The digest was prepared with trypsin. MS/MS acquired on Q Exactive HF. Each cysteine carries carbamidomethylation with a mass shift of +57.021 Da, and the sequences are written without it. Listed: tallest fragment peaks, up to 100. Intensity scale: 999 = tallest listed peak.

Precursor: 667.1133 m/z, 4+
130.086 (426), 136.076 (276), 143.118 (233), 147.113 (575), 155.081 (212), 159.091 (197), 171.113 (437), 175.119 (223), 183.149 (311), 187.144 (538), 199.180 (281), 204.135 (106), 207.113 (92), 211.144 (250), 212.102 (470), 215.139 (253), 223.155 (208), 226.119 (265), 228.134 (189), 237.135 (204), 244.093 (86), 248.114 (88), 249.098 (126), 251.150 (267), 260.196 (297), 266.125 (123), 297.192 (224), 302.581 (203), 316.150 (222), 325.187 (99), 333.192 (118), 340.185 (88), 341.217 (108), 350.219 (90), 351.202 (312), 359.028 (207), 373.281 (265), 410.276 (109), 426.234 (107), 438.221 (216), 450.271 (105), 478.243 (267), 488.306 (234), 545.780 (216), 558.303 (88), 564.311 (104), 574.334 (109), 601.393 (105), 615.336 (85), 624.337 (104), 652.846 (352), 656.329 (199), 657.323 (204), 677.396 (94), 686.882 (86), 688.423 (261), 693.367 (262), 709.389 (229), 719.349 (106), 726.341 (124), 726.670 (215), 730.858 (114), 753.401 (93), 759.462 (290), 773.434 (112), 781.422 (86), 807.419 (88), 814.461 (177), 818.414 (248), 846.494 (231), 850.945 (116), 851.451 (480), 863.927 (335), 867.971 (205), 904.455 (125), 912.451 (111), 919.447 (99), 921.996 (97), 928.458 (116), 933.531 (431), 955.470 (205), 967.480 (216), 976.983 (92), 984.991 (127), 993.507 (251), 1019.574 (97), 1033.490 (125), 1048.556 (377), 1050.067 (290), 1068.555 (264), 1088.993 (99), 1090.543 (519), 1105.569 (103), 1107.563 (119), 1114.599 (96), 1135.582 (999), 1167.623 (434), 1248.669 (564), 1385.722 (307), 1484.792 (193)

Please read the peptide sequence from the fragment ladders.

Precursor record: m/z 667.1133 | charge 4+ | neutral mass 2664.424 Da.

y series, C-terminal end first, starting from the mass of water plus a proton (19.018):
y1 147.113: +128.095 = K
y2 260.196: +113.083 = L/I
y3 373.281: +113.085 = L/I
y4 488.306: +115.025 = D
y5 601.393: +113.087 = L/I
y6 688.423: +87.030 = S
y7 759.462: +71.039 = A
y8 846.494: +87.032 = S
y9 933.531: +87.037 = S
y10 1048.556: +115.025 = D
y11 1135.582: +87.026 = S
y12 1248.669: +113.087 = L/I
y13 1385.722: +137.053 = H
y14 1484.792: +99.070 = V
Difference between MH+ and the last y ion: 1180.64 = a gap, left open

Here is the b series, read from the N-terminus and starting from a proton (1.007):
b2 171.113: +170.106 = a gap, perhaps A + V, or G + L/I
b3 228.134: +57.021 = G
b4 325.187: +97.053 = P
b 624.337: +299.150 = a gap, perhaps L/I + W
b 1068.555: +444.218 = a gap, left open

From b 1068.555, y 1484.792 and the neutral mass: 113.09 = L/I

Partial sequence: [170.106]GP[299.150][444.218]LVHLSDSSASLDLLK. Each L may be isoleucine.

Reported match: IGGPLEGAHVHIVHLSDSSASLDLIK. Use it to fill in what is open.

170.106 = IG (calculated 170.106)
299.150 = LEG (calculated 299.148)
444.218 = AHVH (calculated 444.223)
The whole peptide comes to 2664.424 Da, against 2664.424 measured.

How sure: secure, 99%
Interpreted peaks: y1 (147.11), y2 (260.20), y3 (373.28), y3^2+ (187.14), y4 (488.31), y5 (601.39), y6 (688.42), y7 (759.46), y8 (846.49), y9 (933.53), y10 (1048.56), y11 (1135.58), y12 (1248.67), y13 (1385.72), y13^2+ (693.37), y14 (1484.79), y16^2+ (867.97), y20^2+ (1050.07), y25^3+ (851.45), b2 (171.11), b3 (228.13), b4 (325.19), b7 (624.34), b11 (1068.56), b14^2+ (709.39), y1-NH3 (130.09), a2 (143.12), a4 (297.19), int(GP) (155.08), int(PL-CO) (183.15), int(PL) (211.14), int(GGP) (212.10), int(HI-CO) (223.16), int(HV) (237.14), int(HI) (251.15), int(GAH) (266.13), int(LSD) (316.15), int(PLE) (340.19), int(VHI) (350.22)